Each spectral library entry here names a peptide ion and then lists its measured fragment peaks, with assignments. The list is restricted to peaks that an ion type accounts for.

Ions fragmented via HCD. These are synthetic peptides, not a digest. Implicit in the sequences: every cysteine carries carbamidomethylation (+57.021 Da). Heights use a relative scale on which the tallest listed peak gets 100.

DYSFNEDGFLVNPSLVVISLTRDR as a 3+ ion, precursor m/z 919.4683
120.081: 12.4 (imm. F)
175.118: 10.5 (y1)
251.102: 22.0 (a2)
279.098: 15.0 (b2)
348.118: 18.9 (b3-H2O)
366.130: 16.3 (b3)
678.406: 19.2 (y12++)
735.427: 55.8 (y13++)
756.279: 9.9 (b6)
784.962: 70.1 (y14++)
841.504: 75.9 (y15++)
913.465: 30.9 (p-H2O+++)
915.036: 31.2 (y16++)
943.547: 77.0 (y17++)
1001.062: 100.0 (y18++)
1065.581: 41.7 (y19++)
1122.607: 60.3 (y20++)
1196.132: 9.9 (y21++)
1239.654: 12.9 (y22++)
Estimated confidence: 0.99

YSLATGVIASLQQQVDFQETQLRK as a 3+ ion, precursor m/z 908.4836
136.076: 22.4 (imm. Y)
223.108: 11.8 (a2)
233.092: 7.6 (b2-H2O)
251.103: 19.7 (b2)
272.161: 7.6 (internal-SLA)
346.176: 48.6 (b3-H2O)
364.186: 16.9 (b3)
407.230: 7.6 (a4)
435.224: 20.8 (b4)
518.261: 13.9 (b5-H2O)
525.287: 4.2 (y8++)
536.271: 10.2 (b5)
575.278: 5.4 (b6-H2O)
593.296: 4.5 (b6)
664.368: 4.5 (a7)
674.352: 13.0 (b7-H2O)
692.362: 14.3 (b7)
774.441: 3.7 (y6)
787.432: 7.5 (b8-H2O)
805.446: 6.6 (b8)
815.915: 4.0 (y13-NH3++)
824.427: 10.1 (y13++)
876.486: 4.7 (b9)
880.967: 11.9 (y14++)
924.484: 42.6 (y15++)
960.005: 72.3 (y16++)
1016.545: 94.2 (y17++)
1049.574: 10.2 (y8)
1066.081: 25.1 (y18++)
1094.592: 100.0 (y19++)
1145.122: 98.5 (y20++)
1146.595: 24.6 (y9-H2O)
1164.596: 9.2 (y9)
1172.120: 8.2 (y21-NH3++)
1180.640: 58.5 (y21++)
1237.179: 17.8 (y22++)
1263.669: 5.1 (y10)
1280.696: 6.6 (y23++)
1391.721: 4.4 (y11)
Estimated confidence: 0.99

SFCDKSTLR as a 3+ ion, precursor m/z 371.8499
112.087: 1.6 (imm. R-NH3)
120.081: 59.9 (imm. F)
133.043: 17.6 (imm. C(cam))
158.092: 3.9 (y1-NH3)
175.119: 24.5 (y1)
207.113: 100.0 (a2)
235.108: 3.4 (b2)
244.129: 4.6 (internal-DK)
248.070: 3.7 (internal-CD-CO)
271.176: 4.7 (y2-NH3)
276.065: 10.4 (internal-CD)
280.110: 2.4 (internal-FC-CO)
288.203: 9.8 (y2)
294.179: 4.1 (y5-NH3++)
302.692: 6.1 (y5++)
308.106: 3.4 (internal-FC)
351.201: 1.5 (y6-H2O++)
360.206: 5.7 (y6++)
389.251: 20.4 (y3)
404.157: 1.9 (internal-CDK)
431.216: 13.5 (y7-H2O++)
431.711: 18.3 (y7-NH3++)
432.207: 6.1 (internal-DKST)
440.219: 46.7 (y7++)
458.272: 5.6 (y4-H2O)
459.259: 3.4 (y4-NH3)
476.283: 70.1 (y4)
513.756: 6.8 (y8++)
586.367: 2.2 (y5-H2O)
587.354: 4.0 (y5-NH3)
604.378: 35.3 (y5)
701.392: 2.2 (y6-H2O)
702.383: 3.3 (y6-NH3)
719.404: 29.2 (y6)
879.434: 6.2 (y7)
Estimated confidence: 0.99

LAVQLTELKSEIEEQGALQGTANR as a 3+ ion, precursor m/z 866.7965
157.134: 15.7 (a2)
175.119: 10.6 (y1)
185.129: 41.0 (b2)
228.134: 24.2 (internal-VQ)
242.150: 9.9 (internal-QL)
243.134: 5.5 (internal-EL)
284.197: 16.8 (b3)
289.162: 12.0 (y2)
299.171: 10.8 (internal-AVQ)
341.218: 5.6 (internal-VQL)
360.199: 18.4 (y3)
412.255: 28.4 (b4)
461.247: 14.6 (y4)
497.344: 7.2 (a5)
499.261: 7.9 (y10-H2O++)
508.268: 7.1 (y10++)
518.268: 100.0 (y5)
525.340: 20.3 (b5)
606.845: 5.5 (b11++)
626.388: 6.2 (b6)
628.317: 6.8 (y6-H2O)
629.300: 11.2 (y6-NH3)
646.327: 85.3 (y6)
727.909: 5.7 (b13++)
737.424: 5.4 (b7-H2O)
755.432: 11.8 (b7)
759.411: 62.7 (y7)
792.429: 7.2 (b14++)
830.447: 32.0 (y8)
856.460: 8.3 (b15++)
868.514: 13.4 (b8)
884.971: 15.7 (b16++)
887.470: 98.8 (y9)
911.484: 5.8 (b17-H2O++)
920.489: 8.2 (b17++)
922.482: 10.1 (y17++)
987.000: 8.6 (y18++)
998.503: 8.4 (y10-NH3)
1015.527: 30.2 (y10)
1029.015: 9.7 (y19-NH3++)
1037.525: 34.4 (y19++)
1085.556: 11.4 (y20-NH3++)
1094.066: 23.2 (y20++)
1144.571: 18.7 (y11)
1149.093: 5.8 (y21-H2O++)
1149.585: 12.6 (y21-NH3++)
1158.097: 15.3 (y21++)
1207.631: 8.0 (y22++)
1212.686: 13.7 (b11)
1273.614: 13.9 (y12)
1325.768: 11.8 (b12)
1454.812: 6.7 (b13)
1583.852: 5.6 (b14)
Estimated confidence: 0.99